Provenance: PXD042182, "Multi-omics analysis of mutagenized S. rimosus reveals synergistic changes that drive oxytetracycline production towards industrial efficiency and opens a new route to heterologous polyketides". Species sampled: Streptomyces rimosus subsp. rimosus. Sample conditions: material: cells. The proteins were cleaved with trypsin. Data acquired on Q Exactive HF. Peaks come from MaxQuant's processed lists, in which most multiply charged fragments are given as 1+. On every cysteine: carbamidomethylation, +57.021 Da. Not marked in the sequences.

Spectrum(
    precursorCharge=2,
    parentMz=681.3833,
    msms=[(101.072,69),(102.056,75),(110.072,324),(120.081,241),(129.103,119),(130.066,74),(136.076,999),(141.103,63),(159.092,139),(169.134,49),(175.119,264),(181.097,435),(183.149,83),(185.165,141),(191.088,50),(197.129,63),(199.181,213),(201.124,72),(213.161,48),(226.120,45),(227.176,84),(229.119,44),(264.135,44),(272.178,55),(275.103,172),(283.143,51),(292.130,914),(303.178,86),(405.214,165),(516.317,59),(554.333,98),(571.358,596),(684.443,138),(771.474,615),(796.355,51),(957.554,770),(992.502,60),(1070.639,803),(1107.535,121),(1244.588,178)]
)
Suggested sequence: YQLWSIPVSLR (confident)
Modifications: none; Calculated mass: 1360.7503 Da; Share of listed intensity explained: 69%; Protein's organism: Streptomyces rimosus; Measured neutral mass: 1360.752 Da; Order not fixed by the main ion series: Y1-Q2, P7-L10
Fragment assignments:
101.072	Q immonium
136.076	Y immonium
159.092	W immonium
169.134	internal PV-CO
175.119	y1+
197.129	internal PV
201.124	internal SI
264.135	a2+
275.103	b2-NH3+
292.130	b2+
405.214	b3+
554.333	y5-NH3+
571.358	y5+
684.443	y6+
771.474	y7+
957.554	y8+
1070.639	y9+